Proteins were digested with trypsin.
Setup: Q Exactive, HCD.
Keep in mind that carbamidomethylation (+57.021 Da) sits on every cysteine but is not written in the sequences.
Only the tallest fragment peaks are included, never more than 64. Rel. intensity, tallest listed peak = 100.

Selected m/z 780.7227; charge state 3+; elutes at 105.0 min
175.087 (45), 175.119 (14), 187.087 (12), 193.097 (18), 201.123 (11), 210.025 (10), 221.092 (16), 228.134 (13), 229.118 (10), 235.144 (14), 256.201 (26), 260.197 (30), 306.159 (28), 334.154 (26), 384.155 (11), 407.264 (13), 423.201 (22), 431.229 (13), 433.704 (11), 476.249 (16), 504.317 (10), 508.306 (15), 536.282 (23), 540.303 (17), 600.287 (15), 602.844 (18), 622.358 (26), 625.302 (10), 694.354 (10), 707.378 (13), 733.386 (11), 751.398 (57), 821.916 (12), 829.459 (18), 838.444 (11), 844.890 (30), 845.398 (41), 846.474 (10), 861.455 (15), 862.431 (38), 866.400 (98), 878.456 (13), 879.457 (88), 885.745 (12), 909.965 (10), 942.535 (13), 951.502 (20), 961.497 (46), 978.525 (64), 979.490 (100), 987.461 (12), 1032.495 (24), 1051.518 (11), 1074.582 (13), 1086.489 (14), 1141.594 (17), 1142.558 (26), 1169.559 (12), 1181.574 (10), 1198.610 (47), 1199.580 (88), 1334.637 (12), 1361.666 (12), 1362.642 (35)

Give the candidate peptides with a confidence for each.
- IGDHITGGDIYGYVQENTFIK 99%

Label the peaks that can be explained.
| m/z | ion |
|---|---|
| 193.10 | int YG-CO |
| 201.12 | int DI-CO |
| 221.09 | int YG |
| 228.13 | int VQ |
| 229.12 | int DI |
| 260.20 | y2 |
| 384.16 | int YGY |
| 407.26 | y3 |
| 423.20 | b4 |
| 431.23 | y7-H2O^2 |
| 433.70 | b9^2 |
| 476.25 | int NTFI |
| 508.31 | y4 |
| 536.28 | b5 |
| 600.29 | b12^2 |
| 622.36 | y5 |
| 694.35 | b7 |
| 733.39 | y6-H2O |
| 751.40 | y6 |
| 861.46 | y7-H2O |
| 862.43 | y7-NH3 |
| 866.40 | b9 |
| 879.46 | y7 |
| 961.50 | y8-NH3 |
| 978.53 | y8 |
| 979.49 | b10 |
| 1141.59 | y9 |
| 1142.56 | b11 |
| 1181.57 | b12-H2O |
| 1198.61 | y10 |
| 1199.58 | b12 |
| 1334.64 | a13 |
| 1361.67 | y11 |
| 1362.64 | b13 |

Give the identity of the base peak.
The ion observed at m/z 979.490 is b10. It represents the first 10 residues (IGDHITGGDI), charge 1+.

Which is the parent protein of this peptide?
H(+)-transporting two-sector ATPase (NEMVEDRAFT_v1g246966, A7SRN1), residues 141 to 161.

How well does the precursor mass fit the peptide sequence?
Using the theoretical m/z of 780.7217, one obtains an error of +1.2 ppm.

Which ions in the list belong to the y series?
y2, y3, y4, y5, y6, y7, y8, y9, y10 and y11.